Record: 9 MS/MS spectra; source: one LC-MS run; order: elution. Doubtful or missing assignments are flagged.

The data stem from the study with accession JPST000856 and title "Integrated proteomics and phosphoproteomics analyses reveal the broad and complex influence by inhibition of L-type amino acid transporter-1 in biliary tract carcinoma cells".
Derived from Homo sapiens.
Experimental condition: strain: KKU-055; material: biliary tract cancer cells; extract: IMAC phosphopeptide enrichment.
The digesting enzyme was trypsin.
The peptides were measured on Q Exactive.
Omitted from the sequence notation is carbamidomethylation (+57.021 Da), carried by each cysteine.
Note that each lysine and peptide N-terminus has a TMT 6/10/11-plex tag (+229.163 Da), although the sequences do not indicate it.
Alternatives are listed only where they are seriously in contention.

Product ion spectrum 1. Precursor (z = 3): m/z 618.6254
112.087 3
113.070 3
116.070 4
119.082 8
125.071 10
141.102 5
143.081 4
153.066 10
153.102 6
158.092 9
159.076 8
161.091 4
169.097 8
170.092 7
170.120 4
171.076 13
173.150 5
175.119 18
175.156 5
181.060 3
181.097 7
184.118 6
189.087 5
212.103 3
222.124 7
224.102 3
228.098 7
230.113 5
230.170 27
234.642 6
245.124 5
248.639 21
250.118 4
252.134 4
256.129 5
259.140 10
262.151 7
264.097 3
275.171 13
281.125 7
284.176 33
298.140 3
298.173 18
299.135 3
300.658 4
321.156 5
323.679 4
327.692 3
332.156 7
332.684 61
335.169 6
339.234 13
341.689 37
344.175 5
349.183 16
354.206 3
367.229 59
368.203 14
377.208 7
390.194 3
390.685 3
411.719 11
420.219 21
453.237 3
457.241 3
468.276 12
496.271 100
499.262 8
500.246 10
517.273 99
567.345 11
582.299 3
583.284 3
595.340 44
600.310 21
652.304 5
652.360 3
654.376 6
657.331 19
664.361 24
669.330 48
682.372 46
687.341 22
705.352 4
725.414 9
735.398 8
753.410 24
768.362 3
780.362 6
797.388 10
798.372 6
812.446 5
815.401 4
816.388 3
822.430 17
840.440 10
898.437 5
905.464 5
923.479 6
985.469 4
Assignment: HEVSASTQST[+79.9663]PASSR
How sure: 0.95
Error: +1.3 ppm; Share of listed intensity explained: 74%; Source protein: Spectrin beta chain, non-erythrocytic 1 (SPTBN1, Q01082); Species: Homo sapiens
What each peak is: 112.087 is imm(R-NH3) | 141.102 is internal-PA-CO | 158.092 is y(1)-NH3 | 159.076 is internal-SA | 161.091 is internal-ST-CO | 169.097 is internal-PA | 171.076 is internal-ST-H2O | 175.119 is y(1) | 184.118 is b(1) 2+ | 189.087 is internal-ST | 212.103 is internal-TQ-H2O | 230.113 is internal-TQ | 230.170 is whole tag | 245.124 is y(2)-NH3 | 248.639 is b(2) 2+ | 256.129 is internal-PAS | 259.140 is y(5) 2+ | 262.151 is y(2) | 298.173 is b(3) 2+ | 300.658 is y(6)-H3PO4 2+ | 332.156 is y(3)-NH3 | 332.684 is b(4)-H2O 2+ | 339.234 is a(1) | 341.689 is b(4) 2+ | 344.175 is y(7)-H3PO4 2+ | 349.183 is y(3) | 367.229 is b(1) | 368.203 is b(5)-H2O 2+ | 377.208 is b(5) 2+ | 411.719 is b(6)-H2O 2+ | 420.219 is y(4) | 468.276 is a(2) | 496.271 is b(2) | 499.262 is y(5)-H2O | 500.246 is y(5)-NH3 | 517.273 is y(5) | 567.345 is a(3) | 595.340 is b(3) | 600.310 is y(6)-H3PO4 | 654.376 is a(4) | 664.361 is b(4)-H2O | 682.372 is b(4) | 687.341 is y(7)-H3PO4 | 725.414 is a(5) | 735.398 is b(5)-H2O | 753.410 is b(5) | 812.446 is a(6) | 815.401 is y(8)-H3PO4 | 822.430 is b(6)-H2O | 840.440 is b(6) | 923.479 is b(7)-H2O

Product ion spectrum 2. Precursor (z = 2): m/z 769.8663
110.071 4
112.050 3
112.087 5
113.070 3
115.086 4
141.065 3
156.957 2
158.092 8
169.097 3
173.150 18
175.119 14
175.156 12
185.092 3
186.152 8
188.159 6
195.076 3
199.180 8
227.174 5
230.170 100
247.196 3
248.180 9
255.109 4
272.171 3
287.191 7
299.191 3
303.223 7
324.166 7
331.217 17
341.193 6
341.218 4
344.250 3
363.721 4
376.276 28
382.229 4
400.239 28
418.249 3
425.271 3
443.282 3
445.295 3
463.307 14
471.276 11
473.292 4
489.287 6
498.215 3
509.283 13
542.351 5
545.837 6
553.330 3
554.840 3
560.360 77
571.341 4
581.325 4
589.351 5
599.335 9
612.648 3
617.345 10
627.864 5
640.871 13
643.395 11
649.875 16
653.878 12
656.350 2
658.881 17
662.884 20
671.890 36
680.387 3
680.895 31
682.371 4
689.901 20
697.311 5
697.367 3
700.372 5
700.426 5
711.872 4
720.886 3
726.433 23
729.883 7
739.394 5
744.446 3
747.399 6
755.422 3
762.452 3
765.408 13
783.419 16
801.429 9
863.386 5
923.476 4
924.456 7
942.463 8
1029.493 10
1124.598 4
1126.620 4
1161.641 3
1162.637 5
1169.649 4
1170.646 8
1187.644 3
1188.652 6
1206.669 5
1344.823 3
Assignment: TS[+79.9663]AQTT[+79.9663]PSK
How sure: 0.75
Competing matches: TSAQT[+79.9663]T[+79.9663]PSK (confidence 0.25)
These differ only in where the modification sits.
Source protein: Centrosomal protein 43 (CEP43, O95684); Species: Homo sapiens
What each peak is (best match): 230.170 is whole tag | 303.223 is a(1) | 331.217 is b(1) | 376.276 is y(1) | 400.239 is b(2)-H3PO4 | 445.295 is y(2)-H2O | 463.307 is y(2) | 471.276 is b(3)-H3PO4 | 498.215 is b(2) | 542.351 is y(3)-H2O | 560.360 is y(3) | 599.335 is b(4)-H3PO4 | 643.395 is y(4)-H3PO4 | 697.311 is b(4) | 744.446 is y(5)-H3PO4

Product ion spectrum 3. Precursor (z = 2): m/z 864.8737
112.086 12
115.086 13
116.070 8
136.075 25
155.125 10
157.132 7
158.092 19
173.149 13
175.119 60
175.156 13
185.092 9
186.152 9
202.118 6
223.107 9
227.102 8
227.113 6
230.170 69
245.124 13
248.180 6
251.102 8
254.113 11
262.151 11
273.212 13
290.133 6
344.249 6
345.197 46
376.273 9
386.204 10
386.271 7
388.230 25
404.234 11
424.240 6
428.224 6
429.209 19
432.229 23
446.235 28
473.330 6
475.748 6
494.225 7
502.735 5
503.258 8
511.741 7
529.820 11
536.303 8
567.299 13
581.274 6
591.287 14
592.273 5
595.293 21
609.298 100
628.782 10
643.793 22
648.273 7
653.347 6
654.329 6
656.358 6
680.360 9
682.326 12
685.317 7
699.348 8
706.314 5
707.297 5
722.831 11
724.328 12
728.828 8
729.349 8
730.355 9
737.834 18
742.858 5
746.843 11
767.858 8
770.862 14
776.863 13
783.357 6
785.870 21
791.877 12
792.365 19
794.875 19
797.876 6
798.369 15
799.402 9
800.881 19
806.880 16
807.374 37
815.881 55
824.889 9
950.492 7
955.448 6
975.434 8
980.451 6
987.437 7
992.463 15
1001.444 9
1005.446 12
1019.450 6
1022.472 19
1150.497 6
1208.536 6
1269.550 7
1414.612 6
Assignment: DSYSS[+79.9663]RDYPSSR
How sure: 0.90
Competing matches: DSYS[+79.9663]SRDYPSSR (confidence 0.10)
These differ only in where the modification sits.
Error: -1.5 ppm; Share of listed intensity explained: 50%
What each peak is (best match): 112.086 is imm(R-NH3) | 136.075 is imm(Y) | 158.092 is y(1)-NH3 | 175.119 is y(1) | 185.092 is internal-PS | 223.107 is internal-SY-CO | 230.170 is whole tag | 245.124 is y(2)-NH3 | 251.102 is internal-SY | 262.151 is y(2) | 345.197 is b(1) | 404.234 is a(2) | 428.224 is y(4)-H2O | 429.209 is y(4)-NH3 | 432.229 is b(2) | 446.235 is y(4) | 511.741 is b(7)-H3PO4 2+ | 567.299 is a(3) | 591.287 is y(5)-H2O | 592.273 is y(5)-NH3 | 595.293 is b(3) | 609.298 is y(5) | 643.793 is y(11)-H3PO4 2+ | 654.329 is a(4) | 682.326 is b(4) | 685.317 is b(10)-H3PO4 2+ | 706.314 is y(6)-H2O | 707.297 is y(6)-NH3 | 724.328 is y(6) | 728.828 is b(11)-H3PO4 2+ | 815.881 is precursor-H3PO4 2+ | 1022.472 is b(7)-H3PO4

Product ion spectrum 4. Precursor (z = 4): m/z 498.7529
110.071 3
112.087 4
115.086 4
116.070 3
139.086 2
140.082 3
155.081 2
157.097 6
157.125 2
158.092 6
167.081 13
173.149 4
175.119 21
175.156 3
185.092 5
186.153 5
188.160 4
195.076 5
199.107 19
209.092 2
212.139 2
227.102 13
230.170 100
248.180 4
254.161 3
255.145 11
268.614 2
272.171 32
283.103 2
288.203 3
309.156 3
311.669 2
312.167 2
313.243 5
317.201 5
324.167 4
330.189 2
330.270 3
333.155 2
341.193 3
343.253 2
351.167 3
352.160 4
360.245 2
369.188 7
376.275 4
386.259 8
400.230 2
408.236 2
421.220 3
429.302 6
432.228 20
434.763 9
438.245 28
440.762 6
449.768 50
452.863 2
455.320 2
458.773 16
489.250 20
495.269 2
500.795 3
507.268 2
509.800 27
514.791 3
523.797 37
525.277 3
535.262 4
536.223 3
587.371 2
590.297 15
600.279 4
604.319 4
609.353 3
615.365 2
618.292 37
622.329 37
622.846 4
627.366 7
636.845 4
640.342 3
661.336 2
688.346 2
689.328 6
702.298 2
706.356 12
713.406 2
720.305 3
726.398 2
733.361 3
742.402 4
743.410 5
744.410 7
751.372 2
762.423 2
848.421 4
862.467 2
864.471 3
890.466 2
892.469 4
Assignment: SDGEAKPEPSPS[+79.9663]PR
How sure: 0.99
Error: +2.9 ppm; Share of listed intensity explained: 53%; Source protein: DNA (cytosine-5)-methyltransferase 1 (DNMT1, P26358); Species: Homo sapiens
What each peak is: 112.087 is imm(R-NH3) | 158.092 is y(1)-NH3 | 175.119 is y(1) | 230.170 is whole tag | 254.161 is y(2)-H2O | 255.145 is y(2)-NH3 | 268.614 is y(4) 2+ | 272.171 is y(2) | 311.669 is y(6)-H3PO4 2+ | 317.201 is b(1) | 341.193 is y(3)-H3PO4 | 432.228 is b(2) | 438.245 is y(4)-H3PO4 | 489.250 is b(3) | 514.791 is b(6)-H2O 2+ | 523.797 is b(6) 2+ | 525.277 is y(5)-H3PO4 | 536.223 is y(4) | 590.297 is a(4) | 600.279 is b(4)-H2O | 615.365 is internal-GEAK | 618.292 is b(4) | 622.329 is y(6)-H3PO4 | 636.845 is b(8) 2+ | 661.336 is a(5) | 689.328 is b(5) | 702.298 is y(6)-H2O | 720.305 is y(6) | 751.372 is y(7)-H3PO4 | 848.421 is y(8)-H3PO4

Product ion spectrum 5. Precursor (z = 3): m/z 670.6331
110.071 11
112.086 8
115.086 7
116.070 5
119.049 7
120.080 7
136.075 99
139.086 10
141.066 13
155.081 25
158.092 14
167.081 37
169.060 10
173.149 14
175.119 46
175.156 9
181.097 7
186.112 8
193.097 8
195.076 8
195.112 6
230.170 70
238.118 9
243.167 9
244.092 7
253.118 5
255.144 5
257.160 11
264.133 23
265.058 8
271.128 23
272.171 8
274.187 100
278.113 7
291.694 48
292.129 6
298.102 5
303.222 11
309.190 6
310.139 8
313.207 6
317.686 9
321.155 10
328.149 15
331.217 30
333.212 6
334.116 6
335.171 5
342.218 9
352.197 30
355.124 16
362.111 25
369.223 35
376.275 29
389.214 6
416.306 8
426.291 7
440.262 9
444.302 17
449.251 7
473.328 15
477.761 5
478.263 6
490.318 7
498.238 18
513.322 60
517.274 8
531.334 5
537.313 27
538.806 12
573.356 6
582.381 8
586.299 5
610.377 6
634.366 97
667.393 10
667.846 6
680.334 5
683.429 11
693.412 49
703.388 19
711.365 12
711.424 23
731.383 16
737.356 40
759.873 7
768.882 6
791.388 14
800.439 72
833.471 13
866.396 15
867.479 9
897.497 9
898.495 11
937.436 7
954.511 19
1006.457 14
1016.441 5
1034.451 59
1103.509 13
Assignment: TLSPT[+79.9663]PS[+79.9663]AEGYQDVR
How sure: 0.75
Competing matches: TLS[+79.9663]PTPS[+79.9663]AEGYQDVR (confidence 0.25)
These differ only in where the modification sits.
Source protein: Actin-binding LIM protein 1 (ABLIM1, O14639); Species: Homo sapiens
What each peak is (best match): 112.086 is imm(R-NH3) | 136.075 is imm(Y) | 158.092 is y(1)-NH3 | 175.119 is y(1) | 195.112 is y(3) 2+ | 230.170 is whole tag | 257.160 is y(2)-NH3 | 274.187 is y(2) | 303.222 is a(1) | 331.217 is b(1) | 389.214 is y(3) | 416.306 is a(2) | 426.291 is b(2)-H2O | 444.302 is b(2) | 513.322 is b(3)-H2O | 517.274 is y(4) | 531.334 is b(3) | 610.377 is b(4)-H2O | 680.334 is y(5) | 711.424 is b(5)-H3PO4 | 737.356 is y(6) | 791.388 is b(5)-H2O | 866.396 is y(7) | 937.436 is y(8) | 1006.457 is y(9)-H3PO4 | 1103.509 is y(10)-H3PO4

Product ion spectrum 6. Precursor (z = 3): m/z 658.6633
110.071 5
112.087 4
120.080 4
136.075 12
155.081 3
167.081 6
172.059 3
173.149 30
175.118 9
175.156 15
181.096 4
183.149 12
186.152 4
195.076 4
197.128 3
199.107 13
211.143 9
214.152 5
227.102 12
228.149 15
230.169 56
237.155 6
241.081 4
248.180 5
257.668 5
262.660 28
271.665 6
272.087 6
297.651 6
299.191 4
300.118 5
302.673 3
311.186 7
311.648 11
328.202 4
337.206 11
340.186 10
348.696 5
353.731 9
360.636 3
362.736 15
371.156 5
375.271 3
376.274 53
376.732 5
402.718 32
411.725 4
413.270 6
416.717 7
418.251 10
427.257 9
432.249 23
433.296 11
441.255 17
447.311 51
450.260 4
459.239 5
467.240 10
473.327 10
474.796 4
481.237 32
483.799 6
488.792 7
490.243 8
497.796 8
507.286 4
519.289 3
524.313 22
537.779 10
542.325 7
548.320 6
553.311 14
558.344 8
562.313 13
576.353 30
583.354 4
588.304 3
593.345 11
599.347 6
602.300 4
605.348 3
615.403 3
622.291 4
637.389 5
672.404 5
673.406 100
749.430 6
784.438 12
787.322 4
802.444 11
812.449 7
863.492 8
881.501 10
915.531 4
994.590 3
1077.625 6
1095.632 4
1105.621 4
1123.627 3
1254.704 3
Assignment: S[+79.9663]RS[+79.9663]PLELEPEAK
How sure: 0.99
Error: +0.2 ppm; Share of listed intensity explained: 42%; Source protein: DNA damage-binding protein 2 (DDB2, Q92466); Species: Homo sapiens
What each peak is: 112.087 is imm(R-NH3) | 228.149 is b(2)-H3PO4 2+ | 230.169 is whole tag | 311.648 is b(3)-H3PO4 2+ | 328.202 is y(4)-H2O 2+ | 337.206 is y(4) 2+ | 340.186 is internal-PLE | 360.636 is b(3) 2+ | 376.274 is y(1) | 416.717 is b(5)-H3PO4 2+ | 447.311 is y(2) | 481.237 is b(6)-H3PO4 2+ | 537.779 is b(7)-H3PO4 2+ | 558.344 is y(3)-H2O | 576.353 is y(3) | 602.300 is b(8)-H3PO4 2+ | 622.291 is b(3)-H3PO4 | 673.406 is y(4) | 784.438 is y(5)-H2O | 802.444 is y(5) | 915.531 is y(6) | 1254.704 is y(9)

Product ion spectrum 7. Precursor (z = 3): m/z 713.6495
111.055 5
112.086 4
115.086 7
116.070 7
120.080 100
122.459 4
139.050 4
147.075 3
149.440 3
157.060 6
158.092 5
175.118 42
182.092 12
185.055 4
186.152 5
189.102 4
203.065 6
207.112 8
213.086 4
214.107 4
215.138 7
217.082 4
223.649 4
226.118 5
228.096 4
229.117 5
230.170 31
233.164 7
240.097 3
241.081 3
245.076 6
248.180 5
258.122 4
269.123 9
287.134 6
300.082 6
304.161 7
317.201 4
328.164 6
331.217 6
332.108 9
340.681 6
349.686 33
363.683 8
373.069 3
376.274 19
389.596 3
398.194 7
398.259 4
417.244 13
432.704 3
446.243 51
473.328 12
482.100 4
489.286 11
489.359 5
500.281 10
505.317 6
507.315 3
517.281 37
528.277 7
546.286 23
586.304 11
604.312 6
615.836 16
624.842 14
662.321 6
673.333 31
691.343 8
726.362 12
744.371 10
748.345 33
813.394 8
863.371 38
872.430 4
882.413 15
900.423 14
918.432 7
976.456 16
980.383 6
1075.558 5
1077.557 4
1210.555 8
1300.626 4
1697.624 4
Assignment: TDASSAS[+79.9663]SFLDSDELER
How sure: 0.90
Error: +0.5 ppm; Share of listed intensity explained: 59%; Source protein: RNA-binding protein 39 (RBM39, Q14498); Species: Homo sapiens
What each peak is: 112.086 is imm(R-NH3) | 120.080 is imm(F) | 158.092 is y(1)-NH3 | 175.118 is y(1) | 185.055 is internal-DS-H2O | 203.065 is internal-DS | 217.082 is internal-DE-CO | 229.117 is internal-LD | 230.170 is whole tag | 245.076 is internal-DE | 287.134 is y(2)-NH3 | 304.161 is y(2) | 331.217 is b(1) | 332.108 is internal-SDE | 417.244 is y(3) | 446.243 is b(2) | 489.286 is a(3) | 517.281 is b(3) | 528.277 is y(4)-H2O | 546.286 is y(4) | 586.304 is b(4)-H2O | 604.312 is b(4) | 673.333 is b(5)-H2O | 691.343 is b(5) | 744.371 is b(6)-H2O | 748.345 is y(6) | 863.371 is y(7) | 918.432 is b(8)-H3PO4 | 976.456 is y(8) | 1210.555 is y(10)

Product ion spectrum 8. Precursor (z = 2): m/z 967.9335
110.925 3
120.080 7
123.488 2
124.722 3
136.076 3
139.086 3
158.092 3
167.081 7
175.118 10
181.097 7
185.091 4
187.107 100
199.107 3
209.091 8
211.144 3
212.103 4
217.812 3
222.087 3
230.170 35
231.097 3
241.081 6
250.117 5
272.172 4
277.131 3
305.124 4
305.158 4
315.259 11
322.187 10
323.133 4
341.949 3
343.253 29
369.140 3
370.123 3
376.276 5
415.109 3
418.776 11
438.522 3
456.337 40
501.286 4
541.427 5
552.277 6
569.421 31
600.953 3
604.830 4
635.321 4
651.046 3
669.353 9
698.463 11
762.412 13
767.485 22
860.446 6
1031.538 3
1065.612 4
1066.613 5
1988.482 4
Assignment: LIIES[+79.9663]PSNTSS[+79.9663]TEPA
How sure: 0.30
Competing matches: LIIES[+79.9663]PSNTS[+79.9663]STEPA (confidence 0.25); LIIES[+79.9663]PSNTSST[+79.9663]EPA (confidence 0.20); LIIES[+79.9663]PSNT[+79.9663]SSTEPA (confidence 0.15)
These differ only in where the modification sits.
Source protein: Coilin (COIL, P38432); Species: Homo sapiens
What each peak is (best match): 167.081 is internal-PS-H2O | 185.091 is internal-PS | 187.107 is y(2) | 230.170 is whole tag | 231.097 is internal-TE | 315.259 is a(1) | 343.253 is b(1) | 456.337 is b(2) | 541.427 is a(3) | 569.421 is b(3) | 698.463 is b(4) | 767.485 is b(5)-H3PO4 | 1031.538 is b(7)-H2O | 1065.612 is b(8)-H3PO4 | 1066.613 is b(8)-H3PO4 isotope

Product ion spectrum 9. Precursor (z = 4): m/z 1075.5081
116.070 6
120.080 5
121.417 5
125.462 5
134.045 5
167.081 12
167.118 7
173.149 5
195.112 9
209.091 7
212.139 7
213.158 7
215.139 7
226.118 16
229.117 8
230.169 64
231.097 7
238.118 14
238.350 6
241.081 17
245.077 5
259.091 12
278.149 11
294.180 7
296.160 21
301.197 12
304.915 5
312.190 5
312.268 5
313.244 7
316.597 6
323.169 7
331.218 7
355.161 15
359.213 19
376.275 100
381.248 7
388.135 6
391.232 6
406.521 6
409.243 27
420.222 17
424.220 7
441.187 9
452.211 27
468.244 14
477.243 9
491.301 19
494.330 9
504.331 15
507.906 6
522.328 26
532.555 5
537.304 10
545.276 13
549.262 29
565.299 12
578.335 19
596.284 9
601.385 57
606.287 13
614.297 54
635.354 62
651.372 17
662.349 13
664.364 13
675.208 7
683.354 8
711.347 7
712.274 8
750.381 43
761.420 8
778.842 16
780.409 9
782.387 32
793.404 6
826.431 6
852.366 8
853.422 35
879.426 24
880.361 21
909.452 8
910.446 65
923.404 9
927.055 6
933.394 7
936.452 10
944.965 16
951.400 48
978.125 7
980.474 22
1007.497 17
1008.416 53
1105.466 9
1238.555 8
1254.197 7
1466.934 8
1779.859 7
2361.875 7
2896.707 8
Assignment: EGES[+79.9663]PAAGPPPQELVEEEPSAPPTLLEEETEDGSDK
How sure: 0.90
Error: +2.3 ppm; Share of listed intensity explained: 75%; Source protein: Proline-, glutamic acid- and leucine-rich protein 1 (PELP1, Q8IZL8); Species: Homo sapiens
What each peak is: 167.118 is internal-PP-CO | 195.112 is internal-PP | 213.158 is internal-LV | 215.139 is internal-TL | 226.118 is internal-PQ | 229.117 is internal-VE | 230.169 is whole tag | 231.097 is internal-ET | 241.081 is internal-EE-H2O | 245.077 is internal-ED | 259.091 is internal-EE | 278.149 is internal-PPT-H2O | 294.180 is internal-PTL-H2O | 296.160 is internal-PPT | 312.190 is internal-PTL | 323.169 is internal-PPQ | 331.218 is a(1) | 355.161 is internal-PQE | 359.213 is b(1) | 376.275 is y(1) | 388.135 is internal-EEE | 409.243 is internal-PPTL | 420.222 is internal-PPPQ | 452.211 is internal-PPQE | 468.244 is internal-PQEL | 491.301 is y(2) | 522.328 is internal-PPTLL | 545.276 is b(3) | 549.262 is internal-PPPQE | 565.299 is internal-PPQEL | 578.335 is y(3) | 614.297 is b(4)-H3PO4 | 635.354 is y(4) | 651.372 is internal-PPTLLE | 662.349 is internal-PPPQEL | 664.364 is internal-PPQELV | 683.354 is internal-PTLLEE | 711.347 is b(5)-H3PO4 | 712.274 is b(4) | 750.381 is y(5) | 782.387 is b(6)-H3PO4 | 852.366 is a(6) | 853.422 is b(7)-H3PO4 | 879.426 is y(6) | 880.361 is b(6) | 910.446 is b(8)-H3PO4 | 923.404 is a(7) | 933.394 is b(7)-H2O | 936.452 is y(15)-NH3 2+ | 944.965 is y(15) 2+ | 951.400 is b(7) | 980.474 is y(7) | 1007.497 is b(9)-H3PO4 | 1008.416 is b(8) | 1105.466 is b(9) | 1238.555 is y(9)